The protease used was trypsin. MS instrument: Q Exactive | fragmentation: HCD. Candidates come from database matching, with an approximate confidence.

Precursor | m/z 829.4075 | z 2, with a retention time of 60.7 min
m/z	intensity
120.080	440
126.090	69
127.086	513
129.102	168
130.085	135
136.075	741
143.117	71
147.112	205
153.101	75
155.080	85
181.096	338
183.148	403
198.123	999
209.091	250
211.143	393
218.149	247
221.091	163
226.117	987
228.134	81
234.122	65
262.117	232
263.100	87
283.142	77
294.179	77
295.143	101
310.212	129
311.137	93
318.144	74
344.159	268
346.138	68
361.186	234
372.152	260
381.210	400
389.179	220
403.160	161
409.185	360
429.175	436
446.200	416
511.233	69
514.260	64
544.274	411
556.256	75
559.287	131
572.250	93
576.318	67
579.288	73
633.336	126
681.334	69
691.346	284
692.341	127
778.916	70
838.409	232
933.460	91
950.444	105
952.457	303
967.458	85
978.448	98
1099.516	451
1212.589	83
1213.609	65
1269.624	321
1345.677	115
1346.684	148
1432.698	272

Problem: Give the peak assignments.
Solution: 120.080 -> F immonium, 127.086 -> a(1), 129.102 -> y(1)-H2O, 130.085 -> y(1)-NH3, 136.075 -> Y immonium, 147.112 -> y(1), 155.080 -> b(1), 198.123 -> a(2), 209.091 -> b(2)-NH3, 218.149 -> y(2), 221.091 -> internal-YG, 226.117 -> b(2), 234.122 -> internal-FN-CO, 262.117 -> internal-FN, 283.142 -> internal-FY-CO, 295.143 -> internal-FF, 311.137 -> internal-FY, 361.186 -> a(3), 372.152 -> b(3)-NH3, 381.210 -> y(3), 389.179 -> b(3), 409.185 -> internal-FNF, 429.175 -> b(4)-NH3, 446.200 -> b(4), 544.274 -> y(4), 556.256 -> internal-FNFF, 559.287 -> b(5), 572.250 -> internal-NFFY, 691.346 -> y(5), 838.409 -> y(6), 950.444 -> b(8)-NH3, 952.457 -> y(7), 967.458 -> b(8), 1099.516 -> y(8), 1212.589 -> y(9), 1269.624 -> y(10), 1432.698 -> y(11)

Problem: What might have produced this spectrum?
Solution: [Delta:H(2)C(2)]-QAYGLFNFFYYAK - probable

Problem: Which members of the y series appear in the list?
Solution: y1, y2, y3, y4, y5, y6, y7, y8, y9, y10 and y11.

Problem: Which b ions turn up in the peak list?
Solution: b1, b2, b3, b4, b5 and b8.

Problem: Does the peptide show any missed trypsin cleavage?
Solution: Zero missed sites.

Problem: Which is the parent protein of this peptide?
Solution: Larval serum protein 1 gamma chain (Lsp1gamma, P11997), residues 104 to 116; it is shared, with other genes numbering 1.